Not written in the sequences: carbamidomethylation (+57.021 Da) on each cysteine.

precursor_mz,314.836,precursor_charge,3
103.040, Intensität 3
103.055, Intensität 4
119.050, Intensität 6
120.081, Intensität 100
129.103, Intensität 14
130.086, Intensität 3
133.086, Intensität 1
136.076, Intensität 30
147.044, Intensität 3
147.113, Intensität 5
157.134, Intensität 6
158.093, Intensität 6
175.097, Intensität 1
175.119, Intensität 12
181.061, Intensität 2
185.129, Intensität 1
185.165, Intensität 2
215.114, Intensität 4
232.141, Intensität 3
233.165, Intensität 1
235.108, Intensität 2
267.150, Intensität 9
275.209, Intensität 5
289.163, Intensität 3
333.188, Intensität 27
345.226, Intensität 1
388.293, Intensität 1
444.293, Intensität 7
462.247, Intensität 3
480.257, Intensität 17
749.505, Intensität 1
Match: YEDFIKK (confidence 90%)
Modified residues: none; Formula: C45H67N9O13; Theoretical neutral mass: 941.4858 Da; Matched intensity: 56%; Bonds covered: 3 of 6; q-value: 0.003; Precursor neutral mass: 941.486 Da
Peak labels: immonium F 120.081, y1-18 129.103, y1-17 130.086, immonium Y 136.076, y1 147.113, y2 275.209, y3 388.293

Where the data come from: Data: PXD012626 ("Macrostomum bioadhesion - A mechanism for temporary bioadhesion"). Taxon: Macrostomum lignano. Conditions of this sample: strain: DV1; material: tail tissue; extract: deglycosylated. Digestion: trypsin. The instrument was Q Exactive, and the fragmentation method was HCD.